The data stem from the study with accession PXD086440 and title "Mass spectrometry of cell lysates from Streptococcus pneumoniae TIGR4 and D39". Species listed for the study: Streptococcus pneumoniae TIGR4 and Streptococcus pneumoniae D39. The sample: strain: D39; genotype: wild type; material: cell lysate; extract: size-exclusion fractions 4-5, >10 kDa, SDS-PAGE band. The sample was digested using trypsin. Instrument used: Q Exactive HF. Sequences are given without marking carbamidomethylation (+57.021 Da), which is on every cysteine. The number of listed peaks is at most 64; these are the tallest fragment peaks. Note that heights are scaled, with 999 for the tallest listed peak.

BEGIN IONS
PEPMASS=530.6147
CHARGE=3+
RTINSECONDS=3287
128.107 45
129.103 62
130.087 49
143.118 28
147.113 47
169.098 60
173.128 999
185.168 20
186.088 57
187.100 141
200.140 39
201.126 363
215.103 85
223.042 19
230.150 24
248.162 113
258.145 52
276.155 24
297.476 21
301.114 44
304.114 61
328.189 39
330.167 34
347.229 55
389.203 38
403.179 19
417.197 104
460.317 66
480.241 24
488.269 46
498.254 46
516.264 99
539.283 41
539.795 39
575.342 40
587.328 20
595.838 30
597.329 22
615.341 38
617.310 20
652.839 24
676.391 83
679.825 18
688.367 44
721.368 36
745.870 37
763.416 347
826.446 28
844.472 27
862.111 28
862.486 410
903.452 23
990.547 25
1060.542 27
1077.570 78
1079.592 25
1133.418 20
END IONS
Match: VDANISLRPYGQEK (probable)
Bonds covered: 8 of 13
Taxon: Streptococcus pneumoniae
Annotation: 129.103 = y_1-H2O, 130.087 = y_1-NH3, 147.113 = y_1, 215.103 = b_2, 258.145 = a_3, 276.155 = y_2, 539.283 = y_9 2+, 587.328 = y_10-NH3 2+, 595.838 = y_10 2+, 652.839 = y_11 2+, 688.367 = y_12 2+, 745.870 = y_13 2+, 990.547 = y_8, 1060.542 = y_9-NH3, 1077.570 = y_9